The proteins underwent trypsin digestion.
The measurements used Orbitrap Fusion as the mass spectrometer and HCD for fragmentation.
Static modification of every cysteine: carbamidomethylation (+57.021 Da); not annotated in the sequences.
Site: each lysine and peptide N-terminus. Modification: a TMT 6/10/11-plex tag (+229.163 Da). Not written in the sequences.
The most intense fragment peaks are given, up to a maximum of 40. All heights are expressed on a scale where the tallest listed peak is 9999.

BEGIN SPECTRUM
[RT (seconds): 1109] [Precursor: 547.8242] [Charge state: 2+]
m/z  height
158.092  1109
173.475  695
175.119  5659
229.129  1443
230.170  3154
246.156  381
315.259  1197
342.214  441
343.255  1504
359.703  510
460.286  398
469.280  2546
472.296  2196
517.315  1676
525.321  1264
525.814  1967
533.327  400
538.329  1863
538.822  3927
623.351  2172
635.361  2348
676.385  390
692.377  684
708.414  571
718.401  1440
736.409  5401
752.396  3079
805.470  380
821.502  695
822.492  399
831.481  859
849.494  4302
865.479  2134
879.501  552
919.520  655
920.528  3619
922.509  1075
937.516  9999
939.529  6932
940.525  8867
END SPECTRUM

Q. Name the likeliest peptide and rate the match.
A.
- IEYTLAR (prob. 99%)

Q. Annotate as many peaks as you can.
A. y1 (175.12), y2 (246.16), y4 (460.29), y5 (623.35), y6 (752.40), b1 (343.26), b2 (472.30), b3 (635.36), b4 (736.41), b5 (849.49), b6 (920.53), y1-NH3 (158.09), y2-NH3 (229.13), y3-NH3 (342.21), b4-H2O (718.40), b5-H2O (831.48), a1 (315.26), a4 (708.41), a5 (821.50), p-H2O²⁺ (538.82), tag ion (230.17)

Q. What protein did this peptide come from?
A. isocitrate lyase (CHLRE_06g282800v5, A8J244), residues 32 to 38 (not unique: other genes encoding it, 1).

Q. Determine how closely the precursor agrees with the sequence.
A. The calculated m/z equals 547.8240; accordingly, the error equals +0.4 ppm.

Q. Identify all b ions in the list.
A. b1, b2, b3, b4, b5 and b6.